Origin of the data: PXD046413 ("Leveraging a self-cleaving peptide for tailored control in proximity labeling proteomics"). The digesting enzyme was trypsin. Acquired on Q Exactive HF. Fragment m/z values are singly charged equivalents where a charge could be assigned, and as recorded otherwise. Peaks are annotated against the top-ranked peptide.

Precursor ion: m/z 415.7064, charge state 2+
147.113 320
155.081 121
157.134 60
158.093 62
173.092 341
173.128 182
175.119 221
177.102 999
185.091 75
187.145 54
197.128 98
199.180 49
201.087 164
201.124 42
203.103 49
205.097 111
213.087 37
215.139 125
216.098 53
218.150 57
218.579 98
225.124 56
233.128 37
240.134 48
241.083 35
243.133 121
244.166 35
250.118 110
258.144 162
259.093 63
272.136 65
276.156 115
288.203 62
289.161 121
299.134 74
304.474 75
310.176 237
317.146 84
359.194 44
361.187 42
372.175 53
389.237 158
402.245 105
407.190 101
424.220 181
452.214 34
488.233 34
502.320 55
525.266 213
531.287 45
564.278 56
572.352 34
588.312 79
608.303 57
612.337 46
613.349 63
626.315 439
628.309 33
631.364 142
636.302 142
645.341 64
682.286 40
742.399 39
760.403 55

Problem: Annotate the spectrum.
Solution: 147.113 = y1; 177.102 = a2; 205.097 = b2; 299.134 = internal TTN-H2O; 310.176 = y2; 317.146 = internal TTN; 407.190 = b4; 424.220 = y3; 525.266 = y4; 608.303 = y5-H2O; 626.315 = y5

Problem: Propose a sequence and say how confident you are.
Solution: GFTTNYK
Conf.: 98%

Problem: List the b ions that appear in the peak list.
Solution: b2 and b4.

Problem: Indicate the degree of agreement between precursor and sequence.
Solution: Taking 415.7058 as the calculated m/z, the error equals +1.5 ppm.

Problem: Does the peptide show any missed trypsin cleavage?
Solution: None present.

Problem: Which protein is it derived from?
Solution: Mitochondrial tRNA methylthiotransferase CDK5RAP1 (CDK5RAP1, Q96SZ6), residues 340 to 346.